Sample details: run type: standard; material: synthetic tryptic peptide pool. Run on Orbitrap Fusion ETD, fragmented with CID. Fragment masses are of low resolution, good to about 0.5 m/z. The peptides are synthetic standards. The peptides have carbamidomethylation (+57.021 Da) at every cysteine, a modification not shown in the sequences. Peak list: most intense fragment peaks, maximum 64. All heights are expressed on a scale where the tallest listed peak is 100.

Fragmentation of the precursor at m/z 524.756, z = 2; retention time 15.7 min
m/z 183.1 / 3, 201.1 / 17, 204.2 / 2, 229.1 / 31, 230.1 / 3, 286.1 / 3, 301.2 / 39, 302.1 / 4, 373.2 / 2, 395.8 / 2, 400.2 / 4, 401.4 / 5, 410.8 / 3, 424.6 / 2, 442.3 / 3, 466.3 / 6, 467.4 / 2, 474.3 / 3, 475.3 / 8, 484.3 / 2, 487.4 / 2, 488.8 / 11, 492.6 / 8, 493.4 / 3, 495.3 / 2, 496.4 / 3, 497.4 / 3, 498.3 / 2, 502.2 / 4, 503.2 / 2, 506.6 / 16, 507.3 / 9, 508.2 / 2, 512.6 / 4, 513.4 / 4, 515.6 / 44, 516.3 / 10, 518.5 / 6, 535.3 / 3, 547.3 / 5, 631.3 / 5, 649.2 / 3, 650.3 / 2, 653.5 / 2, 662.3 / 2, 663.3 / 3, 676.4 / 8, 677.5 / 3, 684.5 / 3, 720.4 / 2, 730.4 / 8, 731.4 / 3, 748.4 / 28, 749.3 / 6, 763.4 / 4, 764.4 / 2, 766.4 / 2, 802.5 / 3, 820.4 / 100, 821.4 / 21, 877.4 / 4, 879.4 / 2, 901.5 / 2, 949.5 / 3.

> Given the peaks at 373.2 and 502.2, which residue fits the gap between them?
The residue matching the gap of 129.0 is glutamate (E), residue mass 129.0.

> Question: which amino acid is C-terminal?
K, that is, lysine.

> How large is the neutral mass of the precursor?
It is 1047.497 Da, since (m/z − 1.00728) × 2 gives that value.

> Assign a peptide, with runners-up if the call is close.
  VEGSEM(+15.99)VPGK (confident, 99%)

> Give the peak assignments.
204.2 -> y2+; 301.2 -> y3+; 400.2 -> y4+; 547.3 -> y5+; 676.4 -> y6+; 763.4 -> y7+; 820.4 -> y8+; 410.8 -> y8++; 949.5 -> y9+; 475.3 -> y9++; 229.1 -> b2+; 286.1 -> b3+; 373.2 -> b4+; 502.2 -> b5+; 649.2 -> b6+; 748.4 -> b7+; 802.5 -> y8-H2O+; 484.3 -> b5-H2O+; 631.3 -> b6-H2O+; 730.4 -> b7-H2O+; 201.1 -> a2+; 515.6 -> prec-H2O++; 677.5 -> y6+ 13C; 731.4 -> b7-H2O+ 13C; 749.3 -> b7+ 13C; 764.4 -> y7+ 13C; 821.4 -> y8+ 13C

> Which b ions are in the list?
b2, b3, b4, b5, b6 and b7.

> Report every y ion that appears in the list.
y2, y3, y4, y5, y6, y7, y8 and y9.

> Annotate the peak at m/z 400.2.
The peak at m/z 400.2 comes from y4+, that is, the last 4 residues (VPGK), charge 1+.